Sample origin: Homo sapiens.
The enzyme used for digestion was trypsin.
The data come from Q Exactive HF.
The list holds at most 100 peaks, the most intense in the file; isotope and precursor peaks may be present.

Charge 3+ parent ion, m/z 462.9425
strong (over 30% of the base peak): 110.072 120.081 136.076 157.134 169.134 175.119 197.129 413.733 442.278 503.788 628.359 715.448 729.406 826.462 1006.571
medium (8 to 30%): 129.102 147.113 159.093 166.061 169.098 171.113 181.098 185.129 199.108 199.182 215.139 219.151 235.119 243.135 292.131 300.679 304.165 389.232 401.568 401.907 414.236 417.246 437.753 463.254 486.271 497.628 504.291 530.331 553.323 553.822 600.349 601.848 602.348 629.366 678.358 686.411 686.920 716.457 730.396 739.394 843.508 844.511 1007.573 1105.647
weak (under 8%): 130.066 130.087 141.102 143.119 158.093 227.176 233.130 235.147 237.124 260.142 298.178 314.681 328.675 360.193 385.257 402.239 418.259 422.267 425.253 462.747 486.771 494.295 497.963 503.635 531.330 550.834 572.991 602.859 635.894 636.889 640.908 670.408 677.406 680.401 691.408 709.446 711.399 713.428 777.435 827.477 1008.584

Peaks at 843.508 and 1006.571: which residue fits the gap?
Subtraction gives 163.063, which matches the residue mass of tyrosine (Y) (163.063).

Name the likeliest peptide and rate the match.
LAPVYQK(cam)LLER
Reliability: 0.90

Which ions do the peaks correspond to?
y1+ at 175.119; y2+ at 304.165; y3+ at 417.246; y4+ at 530.331; y5+ at 715.448; y6+ at 843.508; y7+ at 1006.571; y7++ at 503.788; y8+ at 1105.647; y8++ at 553.323; y9++ at 601.848; y9+++ at 401.568; b2+ at 185.129; y1-NH3+ at 158.093; y10-H2O++ at 628.359; a2+ at 157.134; int. PVY at 360.193; imm(Y) at 136.076; y9+++ 13C at 401.907; y9+++ 13C2 at 402.239; y7++ 13C at 504.291; y4+ 13C at 531.330; y8++ 13C at 553.822; y9++ 13C at 602.348; y5+ 13C at 716.457; y6+ 13C at 844.511; y7+ 13C at 1007.573; y7+ 13C2 at 1008.584